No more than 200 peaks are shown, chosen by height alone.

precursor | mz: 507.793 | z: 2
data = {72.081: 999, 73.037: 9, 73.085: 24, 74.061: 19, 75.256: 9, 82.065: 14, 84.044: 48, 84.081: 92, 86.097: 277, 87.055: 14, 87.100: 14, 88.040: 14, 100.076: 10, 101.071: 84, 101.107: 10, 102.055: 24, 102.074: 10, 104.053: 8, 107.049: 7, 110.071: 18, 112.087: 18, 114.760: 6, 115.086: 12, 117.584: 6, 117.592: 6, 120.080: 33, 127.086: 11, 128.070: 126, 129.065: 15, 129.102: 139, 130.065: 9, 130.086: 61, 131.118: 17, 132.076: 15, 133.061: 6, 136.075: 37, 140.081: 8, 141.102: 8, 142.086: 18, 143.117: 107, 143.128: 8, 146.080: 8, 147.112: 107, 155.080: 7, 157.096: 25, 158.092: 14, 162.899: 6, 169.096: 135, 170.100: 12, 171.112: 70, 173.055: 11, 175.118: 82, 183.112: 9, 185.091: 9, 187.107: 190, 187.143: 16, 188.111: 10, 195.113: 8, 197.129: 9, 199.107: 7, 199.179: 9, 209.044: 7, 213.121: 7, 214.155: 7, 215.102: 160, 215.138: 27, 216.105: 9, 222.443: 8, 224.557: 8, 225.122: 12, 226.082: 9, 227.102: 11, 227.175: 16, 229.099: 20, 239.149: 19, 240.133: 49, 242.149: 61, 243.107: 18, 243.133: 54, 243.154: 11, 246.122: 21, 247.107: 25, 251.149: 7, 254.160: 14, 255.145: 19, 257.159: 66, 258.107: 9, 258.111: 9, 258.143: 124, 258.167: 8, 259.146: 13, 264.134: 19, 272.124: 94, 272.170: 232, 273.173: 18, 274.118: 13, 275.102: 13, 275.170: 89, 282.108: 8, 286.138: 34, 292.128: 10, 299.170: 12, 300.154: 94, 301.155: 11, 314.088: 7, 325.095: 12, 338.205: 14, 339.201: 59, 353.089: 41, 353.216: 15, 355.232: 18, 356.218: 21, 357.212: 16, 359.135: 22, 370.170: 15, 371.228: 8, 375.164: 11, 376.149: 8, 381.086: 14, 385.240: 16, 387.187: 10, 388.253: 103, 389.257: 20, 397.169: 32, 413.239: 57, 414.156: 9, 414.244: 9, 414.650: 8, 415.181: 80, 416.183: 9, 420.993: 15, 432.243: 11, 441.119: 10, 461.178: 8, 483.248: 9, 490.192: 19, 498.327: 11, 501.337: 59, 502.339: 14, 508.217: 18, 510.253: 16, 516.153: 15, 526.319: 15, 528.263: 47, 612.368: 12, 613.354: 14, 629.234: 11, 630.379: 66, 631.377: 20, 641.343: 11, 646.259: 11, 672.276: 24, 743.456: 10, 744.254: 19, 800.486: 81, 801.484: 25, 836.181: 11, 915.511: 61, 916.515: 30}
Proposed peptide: VDGLEILQK (almost certain)
Modified residues: none
Molecular formula: C45H79N11O15
Calculated monoisotopic mass: 1013.5757 Da
Intensity explained: 66%
Backbone bonds with an ion: 8 of 8
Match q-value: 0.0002
Source protein: Response regulator receiver protein (NITMOv2_2679, A0A0K2GDQ9)
Taxon: Nitrospira moscoviensis
Order not fixed by the main ion series: none
Annotation:
- y_1, 147.112
- y_2, 275.170
- y_3, 388.253
- y_4, 501.337
- y_5, 630.379
- y_6, 743.456
- y_7, 800.486
- y_8, 915.511
- b_2, 215.102
- b_3, 272.124
- y_1-H2O, 129.102
- y_1-NH3, 130.086
- y_2-H2O, 257.159
- y_2-NH3, 258.143
- y_3-NH3, 371.228
- y_5-H2O, 612.368
- y_5-NH3, 613.354
- a_2, 187.107
- int GL-CO, 143.117
- int GL, 171.112
- int DG, 173.055
- int IL-CO, 199.179
- int LQ-CO, 214.155
- int LE-CO, 215.138
- int LE-H2O, 225.122
- int IL, 227.175
- int LQ, 242.149
- int LE, 243.133
- int DGL, 286.138
- int GLE, 300.154
- int LEI-H2O, 338.205
- int ILQ, 355.232
- int LEI, 356.218
- int GLEI, 413.239
- int DGLE, 415.181
- V immonium, 72.081
- E-H2O immonium, 84.044
- K-NH3 immonium, 84.081
- L/I immonium, 86.097
- D immonium, 88.040
- Q immonium, 101.071
- K immonium, 101.107
- E immonium, 102.055
- V immonium iso1, 73.085
- L/I immonium iso1, 87.100
- Q immonium iso1, 102.074
- a_2 iso1, 188.111
- b_2 iso1, 216.105
- int LQ iso1, 243.154
- y_2-NH3 iso1, 259.146
- int GLE iso1, 301.155
- y_3 iso1, 389.257
- int GLEI iso1, 414.244
- int DGLE iso1, 416.183
- y_4 iso1, 502.339
- y_5 iso1, 631.377
- y_7 iso1, 801.484
- y_8 iso1, 916.515

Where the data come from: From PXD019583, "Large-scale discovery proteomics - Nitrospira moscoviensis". Material from Nitrospira moscoviensis was analysed. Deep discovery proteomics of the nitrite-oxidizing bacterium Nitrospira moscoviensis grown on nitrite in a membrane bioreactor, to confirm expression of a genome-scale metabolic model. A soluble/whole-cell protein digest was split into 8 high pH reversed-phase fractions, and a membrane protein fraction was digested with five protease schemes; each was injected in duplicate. For digestion, trypsin was used. The mass spectrometer used for acquisition was Q Exactive.